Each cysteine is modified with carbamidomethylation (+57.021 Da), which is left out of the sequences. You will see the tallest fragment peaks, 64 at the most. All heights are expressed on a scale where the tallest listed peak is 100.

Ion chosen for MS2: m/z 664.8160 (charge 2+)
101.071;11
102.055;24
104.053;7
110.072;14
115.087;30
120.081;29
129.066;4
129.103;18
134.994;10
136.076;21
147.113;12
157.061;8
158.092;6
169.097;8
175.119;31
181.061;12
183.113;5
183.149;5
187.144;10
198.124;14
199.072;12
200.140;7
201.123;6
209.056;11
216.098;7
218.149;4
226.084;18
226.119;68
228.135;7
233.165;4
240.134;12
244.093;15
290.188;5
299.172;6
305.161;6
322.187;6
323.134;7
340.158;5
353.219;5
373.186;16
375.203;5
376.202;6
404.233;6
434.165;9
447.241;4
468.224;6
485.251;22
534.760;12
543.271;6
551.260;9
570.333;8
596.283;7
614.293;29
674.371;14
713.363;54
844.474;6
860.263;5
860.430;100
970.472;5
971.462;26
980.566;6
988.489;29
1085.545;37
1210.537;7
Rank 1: ENPQFVEYFR
Match probability: 0.99
Modifications: none
Chemical formula: C62H85N15O18
Calculated monoisotopic mass: 1327.6197 Da
Precursor error: -1.7 ppm
Matched intensity: 67%
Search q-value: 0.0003
What each peak is:
m/z 101.07: immonium Q
m/z 102.06: a1
m/z 120.08: immonium F
m/z 136.08: immonium Y
m/z 158.09: y1-NH3
m/z 175.12: y1
m/z 198.12: internal PQ-CO
m/z 216.10: a2
m/z 226.08: b2-H2O
m/z 226.12: internal PQ
m/z 244.09: b2
m/z 305.16: y2-NH3
m/z 322.19: y2
m/z 323.13: b3-H2O
m/z 373.19: internal PQF
m/z 375.20: internal QFV
m/z 468.22: y3-NH3
m/z 485.25: y3
m/z 534.76: y8-NH3²⁺
m/z 543.27: y8²⁺
m/z 596.28: y4-H2O
m/z 614.29: y4
m/z 713.36: y5
m/z 860.43: y6
m/z 970.47: y7-H2O
m/z 971.46: y7-NH3
m/z 988.49: y7
m/z 1085.55: y8

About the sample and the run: Proteolysis: trypsin. Tandem mass spectra were obtained on Q Exactive by means of HCD fragmentation.